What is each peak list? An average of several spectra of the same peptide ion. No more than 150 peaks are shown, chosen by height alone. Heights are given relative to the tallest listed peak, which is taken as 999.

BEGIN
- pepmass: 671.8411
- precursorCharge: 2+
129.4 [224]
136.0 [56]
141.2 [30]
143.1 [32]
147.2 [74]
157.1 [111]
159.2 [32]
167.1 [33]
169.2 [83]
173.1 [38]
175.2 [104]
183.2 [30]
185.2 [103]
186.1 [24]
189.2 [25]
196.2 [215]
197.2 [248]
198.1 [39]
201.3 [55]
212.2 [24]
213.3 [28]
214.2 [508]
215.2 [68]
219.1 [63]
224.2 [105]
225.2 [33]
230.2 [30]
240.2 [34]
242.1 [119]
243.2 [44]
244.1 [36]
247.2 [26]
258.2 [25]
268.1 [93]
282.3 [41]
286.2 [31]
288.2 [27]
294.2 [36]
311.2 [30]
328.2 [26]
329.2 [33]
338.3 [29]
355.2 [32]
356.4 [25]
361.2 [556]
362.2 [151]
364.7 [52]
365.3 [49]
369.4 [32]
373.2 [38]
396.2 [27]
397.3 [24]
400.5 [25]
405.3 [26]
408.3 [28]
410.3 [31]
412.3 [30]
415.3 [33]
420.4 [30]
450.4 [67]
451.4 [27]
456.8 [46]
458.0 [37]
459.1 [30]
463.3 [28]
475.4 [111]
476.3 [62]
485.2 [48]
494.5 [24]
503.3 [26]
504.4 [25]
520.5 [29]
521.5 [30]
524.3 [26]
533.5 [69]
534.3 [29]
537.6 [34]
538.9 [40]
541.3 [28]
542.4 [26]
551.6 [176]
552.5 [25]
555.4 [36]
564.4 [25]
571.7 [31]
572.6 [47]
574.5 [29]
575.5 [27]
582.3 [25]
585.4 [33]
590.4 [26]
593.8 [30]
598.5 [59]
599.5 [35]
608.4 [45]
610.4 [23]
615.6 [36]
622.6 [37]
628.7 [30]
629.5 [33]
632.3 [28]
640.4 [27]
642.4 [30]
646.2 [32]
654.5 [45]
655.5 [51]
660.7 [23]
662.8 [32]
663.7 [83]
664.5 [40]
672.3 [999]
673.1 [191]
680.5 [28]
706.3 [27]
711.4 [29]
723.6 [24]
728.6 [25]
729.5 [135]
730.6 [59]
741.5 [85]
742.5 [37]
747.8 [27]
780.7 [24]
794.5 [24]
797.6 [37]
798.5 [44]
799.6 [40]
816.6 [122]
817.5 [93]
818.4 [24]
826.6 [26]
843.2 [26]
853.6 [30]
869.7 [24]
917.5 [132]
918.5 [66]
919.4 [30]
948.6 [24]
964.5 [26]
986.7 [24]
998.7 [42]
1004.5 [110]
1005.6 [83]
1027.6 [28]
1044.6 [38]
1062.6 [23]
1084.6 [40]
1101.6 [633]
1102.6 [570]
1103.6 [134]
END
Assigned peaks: 175.2 is y_1, 361.2 is y_2, 729.5 is y_6, 816.6 is y_7, 917.5 is y_8, 1004.5 is y_9, 1101.6 is y_10, 551.6 is y_10^2, 242.1 is b_2, 157.1 is y_1-18, 711.4 is y_6-18, 224.2 is b_2-18, 408.3 is b_4-18, 964.5 is b_10-18, 214.2 is a_2, 663.7 is precursor-17^2, 159.2 is imm W, 362.2 is y_2 isotope, 730.6 is y_6 isotope, 918.5 is y_8 isotope, 1005.6 is y_9 isotope
Hits:
* QIPSTSGPVDWR: 99%
PTMs: none
Calculated monoisotopic mass: 1341.6677 Da
Cleavages seen: 7 of 11
Residues the ladder does not order: Q1-I2, G7-D10

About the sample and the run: The material is from Zea mays. Fragmentation mode: HCD. Fragment masses are of low resolution, good to about 0.5 m/z.